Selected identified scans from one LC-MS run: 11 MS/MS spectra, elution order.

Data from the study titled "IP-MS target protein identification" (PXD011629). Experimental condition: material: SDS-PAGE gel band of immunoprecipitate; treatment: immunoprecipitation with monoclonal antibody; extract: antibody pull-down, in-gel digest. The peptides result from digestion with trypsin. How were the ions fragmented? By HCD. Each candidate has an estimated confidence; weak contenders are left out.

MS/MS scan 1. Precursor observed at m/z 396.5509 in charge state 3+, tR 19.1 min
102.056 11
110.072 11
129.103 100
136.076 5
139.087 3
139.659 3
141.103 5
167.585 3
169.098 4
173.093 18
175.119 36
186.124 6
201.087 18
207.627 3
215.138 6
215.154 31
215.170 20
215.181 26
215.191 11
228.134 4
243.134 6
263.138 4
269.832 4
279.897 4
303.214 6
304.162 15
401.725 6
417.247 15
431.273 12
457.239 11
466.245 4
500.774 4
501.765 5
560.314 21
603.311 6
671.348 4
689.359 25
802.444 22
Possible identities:
* GKAELEEQKR: very strong, 99%
Residues whose order the peaks leave open: G1-K2
Identified fragments:
175.119 → y1
303.214 → y2
431.273 → y3
560.314 → y4
689.359 → y5
802.444 → y6
401.725 → y6++
466.245 → y7++
501.765 → y8++
186.124 → b2
207.627 → y3-NH3++
671.348 → y5-H2O
457.239 → y7-H2O++
169.098 → b2-NH3
102.056 → imm E

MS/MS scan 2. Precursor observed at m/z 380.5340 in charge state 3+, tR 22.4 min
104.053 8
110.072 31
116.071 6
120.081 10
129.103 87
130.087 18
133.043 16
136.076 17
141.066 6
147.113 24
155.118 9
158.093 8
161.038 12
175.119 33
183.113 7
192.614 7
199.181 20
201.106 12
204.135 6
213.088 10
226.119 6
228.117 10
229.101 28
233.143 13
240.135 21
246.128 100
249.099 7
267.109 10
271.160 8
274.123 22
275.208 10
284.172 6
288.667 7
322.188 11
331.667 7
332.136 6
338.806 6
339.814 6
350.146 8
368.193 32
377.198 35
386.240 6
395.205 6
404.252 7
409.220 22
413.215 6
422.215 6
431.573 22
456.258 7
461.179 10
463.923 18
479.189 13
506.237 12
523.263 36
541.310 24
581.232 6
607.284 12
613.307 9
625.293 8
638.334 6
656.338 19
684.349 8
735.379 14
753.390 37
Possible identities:
* KFEKTC(cam)QAK: strong, 90%
Residues whose order the peaks leave open: K1-E3, C6-A8
Identified fragments:
147.113 → y1
506.237 → y4
607.284 → y5
735.379 → y6
368.193 → y6++
129.103 → y1-H2O
130.087 → y1-NH3
120.081 → imm F
133.043 → imm C(cam)

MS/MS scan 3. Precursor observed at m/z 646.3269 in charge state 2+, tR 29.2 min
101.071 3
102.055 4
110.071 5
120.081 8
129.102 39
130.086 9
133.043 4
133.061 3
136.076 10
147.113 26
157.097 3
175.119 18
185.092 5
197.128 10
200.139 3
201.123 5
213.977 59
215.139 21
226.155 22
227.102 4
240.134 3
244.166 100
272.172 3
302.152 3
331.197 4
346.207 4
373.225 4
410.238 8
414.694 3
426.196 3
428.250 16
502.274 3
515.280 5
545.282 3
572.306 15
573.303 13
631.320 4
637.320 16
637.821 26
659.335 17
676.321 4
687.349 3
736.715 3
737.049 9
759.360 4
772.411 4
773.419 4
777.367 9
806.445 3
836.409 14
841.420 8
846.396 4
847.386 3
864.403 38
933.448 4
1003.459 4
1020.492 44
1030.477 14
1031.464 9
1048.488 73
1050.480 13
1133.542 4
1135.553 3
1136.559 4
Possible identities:
* RGPSFMTSPSPK: very strong, 99%
Residues whose order the peaks leave open: G2-F5
Identified fragments:
147.113 → y1
244.166 → y2
331.197 → y3
428.250 → y4
515.280 → y5
1135.553 → y11
545.282 → b5
676.321 → b6
777.367 → b7
864.403 → b8
1048.488 → b10
129.102 → y1-H2O
130.086 → y1-NH3
226.155 → y2-H2O
410.238 → y4-H2O
759.360 → b7-H2O
846.396 → b8-H2O
1030.477 → b10-H2O
1031.464 → b10-NH3
836.409 → a8
1020.492 → a10
637.320 → parent-H2O++
157.097 → internal PS-CO
185.092 → internal PS
120.081 → imm F
1136.559 → y11 M+1

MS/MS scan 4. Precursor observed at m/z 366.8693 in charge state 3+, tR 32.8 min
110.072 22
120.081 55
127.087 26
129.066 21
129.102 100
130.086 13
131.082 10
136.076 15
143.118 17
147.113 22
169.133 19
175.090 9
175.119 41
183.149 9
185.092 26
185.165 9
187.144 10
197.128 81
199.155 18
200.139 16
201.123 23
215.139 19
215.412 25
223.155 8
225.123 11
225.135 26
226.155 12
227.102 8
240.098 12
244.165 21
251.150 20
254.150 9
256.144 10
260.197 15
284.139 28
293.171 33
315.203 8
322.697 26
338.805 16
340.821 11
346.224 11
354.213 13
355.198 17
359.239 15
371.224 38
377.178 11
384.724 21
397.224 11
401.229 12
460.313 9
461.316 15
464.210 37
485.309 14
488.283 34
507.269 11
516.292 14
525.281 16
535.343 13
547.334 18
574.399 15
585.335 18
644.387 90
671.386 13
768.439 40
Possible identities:
* EIDPPFRPK: very strong, 99%
Residues whose order the peaks leave open: E1-D3, F6-R7
Identified fragments:
147.113 → y1
244.165 → y2
547.334 → y4
644.387 → y5
322.697 → y5++
371.224 → y6++
129.102 → y1-H2O
130.086 → y1-NH3
226.155 → y2-H2O
225.123 → b2-H2O
215.139 → a2
401.229 → internal PFR
120.081 → imm F

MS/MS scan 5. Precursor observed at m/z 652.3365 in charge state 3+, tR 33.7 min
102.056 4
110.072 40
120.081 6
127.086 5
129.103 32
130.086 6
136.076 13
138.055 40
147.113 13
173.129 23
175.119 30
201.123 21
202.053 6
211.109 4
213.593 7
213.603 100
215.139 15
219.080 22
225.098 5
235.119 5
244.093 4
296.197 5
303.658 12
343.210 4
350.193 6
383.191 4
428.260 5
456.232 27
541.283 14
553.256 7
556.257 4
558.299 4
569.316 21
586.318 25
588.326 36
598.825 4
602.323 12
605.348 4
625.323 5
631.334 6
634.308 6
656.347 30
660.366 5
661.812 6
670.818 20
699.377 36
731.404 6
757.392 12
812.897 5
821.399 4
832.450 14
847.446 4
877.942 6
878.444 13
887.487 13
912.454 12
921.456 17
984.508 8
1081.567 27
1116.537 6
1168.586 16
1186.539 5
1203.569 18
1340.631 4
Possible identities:
* ISLTSLHSASSNTSLSGHR: very strong, 99%
Residues whose order the peaks leave open: T4-L6, A9-N12, S16-H18
Identified fragments:
175.119 → y1
456.232 → y4
569.316 → y5
656.347 → y6
757.392 → y7
1116.537 → y11
1203.569 → y12
1340.631 → y13
670.818 → y13++
821.399 → y16++
877.942 → y17++
921.456 → y18++
201.123 → b2
1186.539 → y12-NH3
661.812 → y13-H2O++
912.454 → y18-H2O++
296.197 → b3-H2O
173.129 → a2
110.072 → imm H

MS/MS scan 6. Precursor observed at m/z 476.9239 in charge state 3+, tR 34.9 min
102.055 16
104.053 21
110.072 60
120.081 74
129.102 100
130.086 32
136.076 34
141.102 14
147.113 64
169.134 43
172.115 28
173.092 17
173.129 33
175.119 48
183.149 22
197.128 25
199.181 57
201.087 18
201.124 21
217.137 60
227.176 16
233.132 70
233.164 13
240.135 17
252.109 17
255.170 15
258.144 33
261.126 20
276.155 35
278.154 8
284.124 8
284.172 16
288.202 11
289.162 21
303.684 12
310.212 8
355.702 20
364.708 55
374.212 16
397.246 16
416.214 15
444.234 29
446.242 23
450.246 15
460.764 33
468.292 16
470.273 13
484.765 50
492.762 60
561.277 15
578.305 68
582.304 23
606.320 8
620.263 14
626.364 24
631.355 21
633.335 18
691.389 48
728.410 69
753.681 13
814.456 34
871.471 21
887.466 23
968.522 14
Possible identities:
* M(ox)LSLPPAKEPMAK: very strong, 98%
Residues whose order the peaks leave open: M1-L2, S3-L4, P6-E9, P10-A12
Identified fragments:
147.113 → y1
446.242 → y4
871.471 → y8
968.522 → y9
484.765 → y9++
261.126 → b2
129.102 → y1-H2O
130.086 → y1-NH3
201.124 → y2-NH3
197.128 → b2-CH4SO
397.246 → b4-CH4SO
233.132 → a2
102.055 → imm E
104.053 → imm M

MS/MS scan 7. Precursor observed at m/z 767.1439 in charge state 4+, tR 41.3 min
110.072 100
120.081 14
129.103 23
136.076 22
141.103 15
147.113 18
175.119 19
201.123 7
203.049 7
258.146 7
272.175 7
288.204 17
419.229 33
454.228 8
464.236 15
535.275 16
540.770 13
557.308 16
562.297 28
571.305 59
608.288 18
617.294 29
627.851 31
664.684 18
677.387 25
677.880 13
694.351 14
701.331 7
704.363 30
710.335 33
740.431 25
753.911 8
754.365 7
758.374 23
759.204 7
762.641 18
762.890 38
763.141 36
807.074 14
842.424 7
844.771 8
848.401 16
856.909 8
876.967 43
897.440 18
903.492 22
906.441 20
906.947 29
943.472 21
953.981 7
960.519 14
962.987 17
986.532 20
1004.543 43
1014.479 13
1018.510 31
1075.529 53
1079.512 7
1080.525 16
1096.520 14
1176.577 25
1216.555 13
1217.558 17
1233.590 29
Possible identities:
* RVEIIEYTHIVTSPNHTGPGSEIATSEK: strong, 90%
Residues whose order the peaks leave open: R1-E6, T12-N15, P19-I23, T25-E27
Identified fragments:
147.113 → y1
464.236 → y4
535.275 → y5
1018.510 → y10
1075.529 → y11
1176.577 → y12
856.909 → y17++
906.441 → y18++
962.987 → y19++
740.431 → b6
903.492 → b7
1004.543 → b8
571.305 → b9++
627.851 → b10++
677.387 → b11++
876.967 → b15++
129.103 → y1-H2O
258.146 → y2-H2O
754.365 → y15-NH3++
848.401 → y17-NH3++
897.440 → y18-H2O++
953.981 → y19-H2O++
986.532 → b8-H2O
562.297 → b9-H2O++
762.641 → parent-H2O++++
762.890 → parent-NH3++++
201.123 → internal VT
110.072 → imm H
136.076 → imm Y
763.141 → parent-NH3++++ M+1
906.947 → y18++ M+1

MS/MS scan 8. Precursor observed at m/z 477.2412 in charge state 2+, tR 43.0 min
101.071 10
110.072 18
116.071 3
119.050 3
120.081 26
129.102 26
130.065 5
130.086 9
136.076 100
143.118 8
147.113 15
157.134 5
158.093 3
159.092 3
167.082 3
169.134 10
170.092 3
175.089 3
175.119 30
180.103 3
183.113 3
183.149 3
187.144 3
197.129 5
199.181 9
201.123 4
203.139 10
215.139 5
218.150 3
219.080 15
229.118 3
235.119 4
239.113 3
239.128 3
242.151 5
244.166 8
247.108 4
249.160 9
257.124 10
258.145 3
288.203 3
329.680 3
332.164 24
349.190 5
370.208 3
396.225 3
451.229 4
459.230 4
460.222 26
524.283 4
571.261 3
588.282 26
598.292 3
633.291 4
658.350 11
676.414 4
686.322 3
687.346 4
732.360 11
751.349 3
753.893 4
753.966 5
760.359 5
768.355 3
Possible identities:
* M(ox)ALQQYLA: very strong, 98%
Residues whose order the peaks leave open: M1-A2, L7-A8
Identified fragments:
203.139 → y2
219.080 → b2
332.164 → b3
460.222 → b4
588.282 → b5
751.349 → b6
396.225 → b4-CH4SO
524.283 → b5-CH4SO
571.261 → b5-NH3
687.346 → b6-CH4SO
370.208 → internal LQQ
101.071 → imm Q
136.076 → imm Y

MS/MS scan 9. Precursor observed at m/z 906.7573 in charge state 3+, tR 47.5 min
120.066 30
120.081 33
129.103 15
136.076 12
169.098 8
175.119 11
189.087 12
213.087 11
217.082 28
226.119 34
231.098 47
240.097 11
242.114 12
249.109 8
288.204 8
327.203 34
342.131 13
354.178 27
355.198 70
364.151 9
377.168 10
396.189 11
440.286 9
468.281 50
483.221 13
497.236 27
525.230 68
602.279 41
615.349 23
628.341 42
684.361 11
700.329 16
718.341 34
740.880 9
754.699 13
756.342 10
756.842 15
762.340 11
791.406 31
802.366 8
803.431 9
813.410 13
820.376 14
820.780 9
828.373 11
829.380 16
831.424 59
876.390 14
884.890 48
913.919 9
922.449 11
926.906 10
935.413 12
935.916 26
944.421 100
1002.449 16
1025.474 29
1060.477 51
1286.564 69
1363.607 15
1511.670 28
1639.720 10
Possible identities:
* SEFPSGLIPPSNEPATEHPEPQQET: strong, 90%
Residues whose order the peaks leave open: S1-E2, P4-L7, P9-E13, P14-E17, P19-E20, P21-Q22
Identified fragments:
120.066 → y1
249.109 → y2
377.168 → y3
602.279 → y5
828.373 → y7
483.221 → y8++
1363.607 → y12
944.421 → y17++
217.082 → b2
364.151 → b3
718.341 → b7
831.424 → b8
231.098 → y2-H2O
935.413 → y17-H2O++
935.916 → y17-NH3++
700.329 → b7-H2O
813.410 → b8-H2O
189.087 → a2
803.431 → a8
242.114 → internal PSG
354.178 → internal PQQ
355.198 → internal PSGL
396.189 → internal PPSN
468.281 → internal PSGLI
525.230 → internal PPSNE
120.081 → imm F

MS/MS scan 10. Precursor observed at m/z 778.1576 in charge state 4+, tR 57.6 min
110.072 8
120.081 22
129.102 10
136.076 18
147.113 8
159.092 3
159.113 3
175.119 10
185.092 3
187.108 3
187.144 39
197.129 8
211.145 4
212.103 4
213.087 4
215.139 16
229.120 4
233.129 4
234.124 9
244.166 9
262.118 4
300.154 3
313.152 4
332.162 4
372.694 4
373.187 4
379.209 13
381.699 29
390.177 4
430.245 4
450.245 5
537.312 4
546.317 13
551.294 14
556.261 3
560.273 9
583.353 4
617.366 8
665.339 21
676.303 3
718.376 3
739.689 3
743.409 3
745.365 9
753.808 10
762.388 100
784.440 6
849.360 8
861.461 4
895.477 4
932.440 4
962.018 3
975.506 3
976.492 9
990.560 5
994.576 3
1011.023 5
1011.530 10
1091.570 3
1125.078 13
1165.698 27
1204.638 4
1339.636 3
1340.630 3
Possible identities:
* LTETELKFELLEKDPYALDVPNTAFGR: very strong, 99%
Residues whose order the peaks leave open: L1-T2, E3-E9, L11-Y16, F25-G26
Identified fragments:
175.119 → y1
379.209 → y3
450.245 → y4
551.294 → y5
665.339 → y6
762.388 → y7
381.699 → y7++
861.461 → y8
976.492 → y9
215.139 → b2
1091.570 → b9
1204.638 → b10
975.506 → b16++
1011.023 → b17++
1125.078 → b19++
745.365 → y7-NH3
372.694 → y7-H2O++
373.187 → y7-NH3++
197.129 → b2-H2O
556.261 → b5-H2O
187.144 → a2
185.092 → internal DP-CO
212.103 → internal PN
213.087 → internal DP
229.120 → internal LD
300.154 → internal ALD
313.152 → internal PNT
332.162 → internal PYA
560.273 → internal PYALD
120.081 → imm F
136.076 → imm Y
1011.530 → b17++ M+1

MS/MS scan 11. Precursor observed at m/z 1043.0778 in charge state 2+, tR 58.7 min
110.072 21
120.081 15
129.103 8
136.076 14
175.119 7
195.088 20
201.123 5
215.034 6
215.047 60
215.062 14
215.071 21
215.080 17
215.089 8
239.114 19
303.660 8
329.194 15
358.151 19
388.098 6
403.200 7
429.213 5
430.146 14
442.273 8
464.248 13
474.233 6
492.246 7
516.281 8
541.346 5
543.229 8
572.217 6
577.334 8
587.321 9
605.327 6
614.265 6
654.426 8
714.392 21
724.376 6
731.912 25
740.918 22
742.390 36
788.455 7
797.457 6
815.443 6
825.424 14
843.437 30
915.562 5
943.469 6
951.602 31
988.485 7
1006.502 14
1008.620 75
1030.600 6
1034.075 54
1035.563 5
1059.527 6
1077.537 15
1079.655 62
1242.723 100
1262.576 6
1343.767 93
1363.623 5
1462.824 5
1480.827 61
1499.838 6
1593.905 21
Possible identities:
* YGASLLHTYAGPSLLVLGPR: very strong, 99%
Residues whose order the peaks leave open: Y1-L5, P12-L14, G18-P19
Identified fragments:
175.119 → y1
329.194 → y3
442.273 → y4
541.346 → y5
654.426 → y6
951.602 → y9
1008.620 → y10
1079.655 → y11
1242.723 → y12
1343.767 → y13
1480.827 → y14
740.918 → y14++
1593.905 → y15
797.457 → y15++
492.246 → b5
605.327 → b6
742.390 → b7
843.437 → b8
1006.502 → b9
1077.537 → b10
1462.824 → y14-H2O
731.912 → y14-H2O++
788.455 → y15-H2O++
474.233 → b5-H2O
587.321 → b6-H2O
724.376 → b7-H2O
825.424 → b8-H2O
988.485 → b9-H2O
1059.527 → b10-H2O
464.248 → a5
577.334 → a6
714.392 → a7
815.443 → a8
1034.075 → parent-H2O++
201.123 → internal SL
239.114 → internal HT
110.072 → imm H
136.076 → imm Y